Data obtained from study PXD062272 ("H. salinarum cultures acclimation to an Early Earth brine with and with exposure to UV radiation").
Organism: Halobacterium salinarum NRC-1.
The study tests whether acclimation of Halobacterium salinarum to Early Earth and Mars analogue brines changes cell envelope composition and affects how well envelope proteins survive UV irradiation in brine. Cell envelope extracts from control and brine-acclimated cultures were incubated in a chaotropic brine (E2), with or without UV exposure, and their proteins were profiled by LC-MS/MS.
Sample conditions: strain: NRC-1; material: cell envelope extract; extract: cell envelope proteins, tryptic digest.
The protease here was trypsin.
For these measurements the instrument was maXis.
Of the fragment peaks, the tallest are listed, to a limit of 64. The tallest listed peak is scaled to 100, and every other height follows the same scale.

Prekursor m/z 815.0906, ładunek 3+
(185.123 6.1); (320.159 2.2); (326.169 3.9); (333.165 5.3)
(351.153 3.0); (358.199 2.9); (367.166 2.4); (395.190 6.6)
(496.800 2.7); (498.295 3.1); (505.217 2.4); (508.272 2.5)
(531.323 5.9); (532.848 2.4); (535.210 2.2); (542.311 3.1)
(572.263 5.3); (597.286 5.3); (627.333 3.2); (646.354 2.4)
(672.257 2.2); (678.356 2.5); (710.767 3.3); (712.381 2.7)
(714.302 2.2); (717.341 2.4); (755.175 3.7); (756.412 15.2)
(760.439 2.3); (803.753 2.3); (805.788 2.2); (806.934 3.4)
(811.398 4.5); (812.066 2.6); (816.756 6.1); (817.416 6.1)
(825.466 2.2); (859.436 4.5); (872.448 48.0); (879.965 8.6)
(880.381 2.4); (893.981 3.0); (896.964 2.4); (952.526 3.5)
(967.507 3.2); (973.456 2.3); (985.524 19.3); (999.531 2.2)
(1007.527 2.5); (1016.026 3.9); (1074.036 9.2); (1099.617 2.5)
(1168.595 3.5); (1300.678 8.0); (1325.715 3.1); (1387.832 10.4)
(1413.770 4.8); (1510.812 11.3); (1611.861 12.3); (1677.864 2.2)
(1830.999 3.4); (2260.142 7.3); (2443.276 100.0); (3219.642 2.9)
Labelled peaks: int(AFT) 320.159 | int(PID) 326.169 | y4 531.323 | b6-NH3 597.286 | y5 646.354 | y7 872.448 | y15²⁺ 879.965 | y8 985.524 | y18²⁺ 1016.026 | y11 1300.678 | y12 1413.770 | y13 1510.812 | y14 1611.861 | p 2443.276
Ranking:
1. IALDSNAFTPIDSLLPEDKIDR [probable, 90%]
Modified residues: none
Molecular formula: C108H175N27O37
Error: -5.8 ppm
Matched intensity: 55%
From protein: ABC-type transport system periplasmic substrate-binding protein (Probable substrateglycerol-3-phosphate) (ugpB, Q9HHQ8)
Position in protein: 118-139
Organism: Halobacterium salinarum
Order not shown by the fragments: I1-D4, S5-A7, D12-L14, P16-E17, K19-R22